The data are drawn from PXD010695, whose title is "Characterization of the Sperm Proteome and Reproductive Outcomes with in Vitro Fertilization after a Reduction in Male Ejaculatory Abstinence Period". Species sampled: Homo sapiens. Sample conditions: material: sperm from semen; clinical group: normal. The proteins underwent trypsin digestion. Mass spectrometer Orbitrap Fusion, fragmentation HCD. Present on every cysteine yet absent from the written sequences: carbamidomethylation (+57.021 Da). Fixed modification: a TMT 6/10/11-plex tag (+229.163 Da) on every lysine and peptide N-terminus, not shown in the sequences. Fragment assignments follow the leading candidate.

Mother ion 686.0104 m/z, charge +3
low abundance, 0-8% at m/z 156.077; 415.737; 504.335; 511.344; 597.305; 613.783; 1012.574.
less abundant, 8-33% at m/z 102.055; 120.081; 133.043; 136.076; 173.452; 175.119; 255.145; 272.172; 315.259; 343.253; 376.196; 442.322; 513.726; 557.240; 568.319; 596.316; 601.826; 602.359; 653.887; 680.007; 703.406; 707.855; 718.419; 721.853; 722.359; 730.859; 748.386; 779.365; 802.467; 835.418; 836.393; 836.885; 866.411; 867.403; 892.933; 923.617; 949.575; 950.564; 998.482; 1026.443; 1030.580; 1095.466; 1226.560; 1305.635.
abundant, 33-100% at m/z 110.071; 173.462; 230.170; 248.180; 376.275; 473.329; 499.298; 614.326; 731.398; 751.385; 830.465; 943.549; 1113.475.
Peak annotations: [(102.055, "E immonium"), (110.071, "H immonium"), (133.043, "C(cam) immonium"), (175.119, "y1"), (230.170, "intact tag"), (255.145, "y2-NH3"), (272.172, "y2"), (315.259, "a1"), (343.253, "b1"), (376.196, "y7²⁺"), (442.322, "b2"), (499.298, "y5"), (513.726, "y9²⁺"), (557.240, "y10²⁺"), (597.305, "y6-NH3"), (602.359, "b3"), (613.783, "y11²⁺"), (614.326, "y6"), (680.007, "precursor-H2O³⁺"), (703.406, "a4"), (721.853, "b10²⁺"), (722.359, "b10²⁺ isotope"), (731.398, "b4"), (751.385, "y7"), (779.365, "b11²⁺"), (802.467, "a5"), (830.465, "b5"), (836.393, "b13²⁺"), (866.411, "y8"), (892.933, "b14²⁺"), (943.549, "b6"), (1012.574, "b7-H2O"), (1026.443, "y9"), (1030.580, "b7"), (1095.466, "y10-H2O"), (1113.475, "y10"), (1226.560, "y11"), (1305.635, "b9")]
Leading candidate: IVCEVLSCDHN[Deamidated]GGLPR (confidence 0.99)
Mods: deamidation on N11
Formula: C83[13C]4H143N24[15N]O28S2
Monoisotopic mass: 2055.0080 Da
Error: +0.6 ppm
Backbone bonds with an ion: 14 of 15
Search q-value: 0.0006